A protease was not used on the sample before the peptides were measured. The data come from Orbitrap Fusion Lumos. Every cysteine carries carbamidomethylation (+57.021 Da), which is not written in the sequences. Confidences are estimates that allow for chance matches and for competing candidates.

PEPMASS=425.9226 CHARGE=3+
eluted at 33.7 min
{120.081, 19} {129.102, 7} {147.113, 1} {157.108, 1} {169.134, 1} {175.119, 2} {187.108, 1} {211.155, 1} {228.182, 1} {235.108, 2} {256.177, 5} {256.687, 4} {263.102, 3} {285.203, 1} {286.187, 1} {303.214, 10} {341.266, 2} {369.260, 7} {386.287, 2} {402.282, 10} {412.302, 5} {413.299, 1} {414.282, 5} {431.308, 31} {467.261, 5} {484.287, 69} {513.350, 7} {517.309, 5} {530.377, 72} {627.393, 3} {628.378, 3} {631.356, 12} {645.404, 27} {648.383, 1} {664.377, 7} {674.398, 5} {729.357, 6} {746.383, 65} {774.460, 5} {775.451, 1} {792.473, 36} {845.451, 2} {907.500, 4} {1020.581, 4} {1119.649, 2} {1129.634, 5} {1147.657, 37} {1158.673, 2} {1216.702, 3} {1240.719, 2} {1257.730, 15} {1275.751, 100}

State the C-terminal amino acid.
Residue: lysine (K).

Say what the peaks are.
y1+ +K = 147.113; y2+ +R = 303.214; y3+ +K = 431.308; y4+ +V = 530.377; y5+ +D = 645.404; y6+ +F = 792.473; y7+ +D = 907.500; y8+ +L = 1020.581; y9+ +V = 1119.649; b2+ +RV = 256.177; b3+ +L = 369.260; b4+ +D = 484.287; b5+ +F = 631.356; b6+ +D = 746.383; b7+ +V = 845.451; y1-H2O+ = 129.102; y2-H2O+ = 285.203; y2-NH3+ = 286.187; y3-H2O+ = 413.299; y3-NH3+ = 414.282; y4-NH3+ = 513.350; y5-H2O+ = 627.393; y5-NH3+ = 628.378; y6-H2O+ = 774.460; y6-NH3+ = 775.451; b2-NH3++ = 120.081; b4-NH3+ = 467.261; b6-NH3+ = 729.357; a2+ = 228.182; a3+ = 341.266; parent+ = 1275.751; int DF-CO = 235.108; int DF = 263.102

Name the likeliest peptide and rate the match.
RVLDFDVKRK
Chance of being right: 0.99
Could also be: none

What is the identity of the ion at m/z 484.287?
Peak at m/z 484.287, assigned b4+: the first 4 residues (RVLD), charge 1+.

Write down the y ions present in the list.
y1, y2, y3, y4, y5, y6, y7, y8 and y9.

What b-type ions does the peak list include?
b2, b3, b4, b5, b6 and b7.